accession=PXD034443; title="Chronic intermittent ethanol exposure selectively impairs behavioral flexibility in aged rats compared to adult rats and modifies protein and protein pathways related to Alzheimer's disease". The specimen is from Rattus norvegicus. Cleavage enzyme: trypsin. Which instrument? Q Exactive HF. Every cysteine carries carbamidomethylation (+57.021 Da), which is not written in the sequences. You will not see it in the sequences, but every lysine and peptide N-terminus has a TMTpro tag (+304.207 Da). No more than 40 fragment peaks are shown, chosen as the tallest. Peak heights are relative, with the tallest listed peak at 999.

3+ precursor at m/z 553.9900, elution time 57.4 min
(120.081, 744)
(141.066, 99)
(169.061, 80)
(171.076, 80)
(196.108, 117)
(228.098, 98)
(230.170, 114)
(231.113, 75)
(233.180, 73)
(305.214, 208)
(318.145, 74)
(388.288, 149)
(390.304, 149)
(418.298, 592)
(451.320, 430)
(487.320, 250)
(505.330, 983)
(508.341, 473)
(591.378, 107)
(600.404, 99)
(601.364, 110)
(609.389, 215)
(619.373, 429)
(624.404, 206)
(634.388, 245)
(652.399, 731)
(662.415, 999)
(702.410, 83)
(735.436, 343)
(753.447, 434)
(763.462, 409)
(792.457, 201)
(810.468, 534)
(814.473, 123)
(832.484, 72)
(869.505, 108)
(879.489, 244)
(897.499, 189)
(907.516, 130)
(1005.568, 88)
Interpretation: ISFTGSTAT(-18.01)GK
Estimated probability: 45%
Alternatives: ISFTGST(-18.01)ATGK, 25%
The fragments leave the site open.
Observed mass: 1658.948 Da
Interpreted peaks (first sequence):
y4+	662.415
b2+	505.330
imm(F)	120.081
b3+	652.399
b1+	418.298
b5+	810.468
y2+	508.341
b4+	753.447
y1+	451.320
y5+	763.462
b4-H2O+	735.436
b2-H2O+	487.320
b3-H2O+	634.388
b6-H2O+	879.489
cleaved tag	305.214
a3+	624.404
b5-H2O+	792.457
b6+	897.499
a1+	390.304
y7+	907.516
a6+	869.505
y3+	591.378
T(-18.01)G internal	141.066
y6-H2O+	832.484